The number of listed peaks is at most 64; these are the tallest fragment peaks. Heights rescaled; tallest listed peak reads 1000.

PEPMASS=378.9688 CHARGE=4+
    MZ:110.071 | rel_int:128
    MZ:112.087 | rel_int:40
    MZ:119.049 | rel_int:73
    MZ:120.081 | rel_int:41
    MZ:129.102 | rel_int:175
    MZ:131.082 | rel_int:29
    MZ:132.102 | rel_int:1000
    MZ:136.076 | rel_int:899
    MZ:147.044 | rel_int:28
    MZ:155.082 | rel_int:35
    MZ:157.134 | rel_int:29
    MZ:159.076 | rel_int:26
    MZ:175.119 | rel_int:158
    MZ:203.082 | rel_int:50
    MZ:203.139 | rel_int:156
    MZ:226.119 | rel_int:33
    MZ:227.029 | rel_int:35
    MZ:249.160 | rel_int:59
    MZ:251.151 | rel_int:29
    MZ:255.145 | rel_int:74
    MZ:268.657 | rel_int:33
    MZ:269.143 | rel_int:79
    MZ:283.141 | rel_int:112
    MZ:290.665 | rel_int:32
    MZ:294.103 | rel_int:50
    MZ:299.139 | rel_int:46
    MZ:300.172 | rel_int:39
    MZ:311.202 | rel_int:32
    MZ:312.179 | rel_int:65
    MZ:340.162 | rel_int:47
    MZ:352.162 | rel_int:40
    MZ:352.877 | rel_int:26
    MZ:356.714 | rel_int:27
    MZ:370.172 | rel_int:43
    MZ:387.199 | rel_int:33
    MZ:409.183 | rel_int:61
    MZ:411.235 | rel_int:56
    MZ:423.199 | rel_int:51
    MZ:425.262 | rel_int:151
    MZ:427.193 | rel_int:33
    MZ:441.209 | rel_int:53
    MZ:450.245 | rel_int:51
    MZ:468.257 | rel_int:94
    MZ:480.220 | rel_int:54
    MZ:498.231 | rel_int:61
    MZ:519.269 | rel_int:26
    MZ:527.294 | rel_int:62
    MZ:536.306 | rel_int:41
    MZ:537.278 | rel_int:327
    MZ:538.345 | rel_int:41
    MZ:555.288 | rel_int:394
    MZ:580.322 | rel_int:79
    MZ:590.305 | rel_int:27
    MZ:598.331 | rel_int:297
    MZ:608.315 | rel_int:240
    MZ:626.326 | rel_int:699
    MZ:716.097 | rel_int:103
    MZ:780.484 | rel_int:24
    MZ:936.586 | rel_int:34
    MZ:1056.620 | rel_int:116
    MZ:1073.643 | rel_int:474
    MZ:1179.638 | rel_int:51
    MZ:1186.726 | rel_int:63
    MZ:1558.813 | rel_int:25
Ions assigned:
136.08	Imm-Y
1073.64	y8
175.12	y1
425.26	y3
110.07	Imm-H
1056.62	y8-NH3
312.18	y2
1186.73	y9
299.14	a2
538.35	y4
536.31	int. HRNK
112.09	Imm-R-NH3
936.59	y7
780.48	y6
Rank 1: YYIHRNKILHR
Estimated confidence: 99%
Modifications: none | Formula: C70H109N23O15 | Mass error: -0.8 ppm | Explained intensity: 30% | Bond coverage: 8 of 10 | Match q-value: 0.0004 | Taxon: Homo sapiens | Order not shown by the fragments: N6-K7

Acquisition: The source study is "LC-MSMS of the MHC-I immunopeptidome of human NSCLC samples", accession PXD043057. Source species: Homo sapiens. Sample conditions: material: lung tumor tissue; clinical group: non-small cell lung carcinoma; extract: MHC class I immunoprecipitation (W6/32), eluted peptides. The peptides under study were measured in the absence of a protease digestion step. Acquisition was done on orbitrap.